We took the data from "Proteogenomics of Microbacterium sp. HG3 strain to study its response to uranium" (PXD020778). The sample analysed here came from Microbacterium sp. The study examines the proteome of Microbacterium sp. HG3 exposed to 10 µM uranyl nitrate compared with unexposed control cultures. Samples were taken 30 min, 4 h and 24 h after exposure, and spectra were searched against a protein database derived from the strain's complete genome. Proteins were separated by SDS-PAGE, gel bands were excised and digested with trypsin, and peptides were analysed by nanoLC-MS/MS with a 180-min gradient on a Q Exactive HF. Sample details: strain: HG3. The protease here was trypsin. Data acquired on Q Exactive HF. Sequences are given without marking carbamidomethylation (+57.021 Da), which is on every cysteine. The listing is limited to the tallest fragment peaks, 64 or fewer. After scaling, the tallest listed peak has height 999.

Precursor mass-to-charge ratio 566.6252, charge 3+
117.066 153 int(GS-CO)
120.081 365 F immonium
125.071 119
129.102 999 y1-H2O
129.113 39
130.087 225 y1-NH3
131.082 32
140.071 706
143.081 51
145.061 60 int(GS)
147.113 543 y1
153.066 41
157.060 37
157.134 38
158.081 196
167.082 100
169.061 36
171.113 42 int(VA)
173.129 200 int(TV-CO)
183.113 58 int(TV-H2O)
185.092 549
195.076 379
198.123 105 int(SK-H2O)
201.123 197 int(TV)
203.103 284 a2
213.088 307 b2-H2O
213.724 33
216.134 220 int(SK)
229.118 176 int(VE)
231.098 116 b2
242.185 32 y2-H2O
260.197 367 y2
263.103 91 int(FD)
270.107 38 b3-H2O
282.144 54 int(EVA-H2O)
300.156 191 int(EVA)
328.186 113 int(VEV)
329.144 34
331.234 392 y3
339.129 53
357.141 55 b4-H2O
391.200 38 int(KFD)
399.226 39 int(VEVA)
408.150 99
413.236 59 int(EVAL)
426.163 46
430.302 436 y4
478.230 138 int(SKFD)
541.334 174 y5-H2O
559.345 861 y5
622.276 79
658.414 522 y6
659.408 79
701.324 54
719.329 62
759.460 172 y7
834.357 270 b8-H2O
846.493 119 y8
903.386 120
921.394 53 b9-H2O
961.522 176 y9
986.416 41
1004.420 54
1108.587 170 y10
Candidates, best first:
* ETGSSKFDSTVEVALK (prob. 99%)
Mods: none
Theoretical neutral mass: 1696.8519 Da
Precursor mass error: +1.1 ppm
Intensity explained: 74%
Bond coverage: 11 of 15
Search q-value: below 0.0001